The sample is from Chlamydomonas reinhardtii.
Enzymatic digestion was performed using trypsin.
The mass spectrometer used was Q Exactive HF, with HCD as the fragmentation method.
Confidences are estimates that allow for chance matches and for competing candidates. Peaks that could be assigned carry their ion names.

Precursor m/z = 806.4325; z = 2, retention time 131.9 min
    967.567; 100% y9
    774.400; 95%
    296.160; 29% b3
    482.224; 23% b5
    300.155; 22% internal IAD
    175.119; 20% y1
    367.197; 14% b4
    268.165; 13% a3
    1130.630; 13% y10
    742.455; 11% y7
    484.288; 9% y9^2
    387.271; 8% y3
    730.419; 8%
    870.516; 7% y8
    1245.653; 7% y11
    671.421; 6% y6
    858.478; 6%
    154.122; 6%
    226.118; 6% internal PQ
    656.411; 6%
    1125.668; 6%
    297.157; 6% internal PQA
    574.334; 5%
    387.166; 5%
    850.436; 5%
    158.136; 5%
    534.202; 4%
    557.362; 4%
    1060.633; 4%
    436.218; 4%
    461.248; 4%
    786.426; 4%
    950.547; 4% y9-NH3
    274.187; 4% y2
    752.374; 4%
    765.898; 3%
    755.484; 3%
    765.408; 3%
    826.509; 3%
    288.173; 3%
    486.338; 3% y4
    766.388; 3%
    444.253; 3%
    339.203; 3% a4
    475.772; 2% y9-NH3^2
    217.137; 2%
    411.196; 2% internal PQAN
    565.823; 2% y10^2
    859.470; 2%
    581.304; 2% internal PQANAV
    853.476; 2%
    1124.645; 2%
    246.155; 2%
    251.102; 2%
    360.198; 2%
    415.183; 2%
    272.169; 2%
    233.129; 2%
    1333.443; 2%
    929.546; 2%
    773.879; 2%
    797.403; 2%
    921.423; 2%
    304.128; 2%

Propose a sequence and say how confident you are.
(-17.03)-QAIADYPQANAVLVR - 99%

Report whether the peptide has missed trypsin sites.
Missed cleavages: none.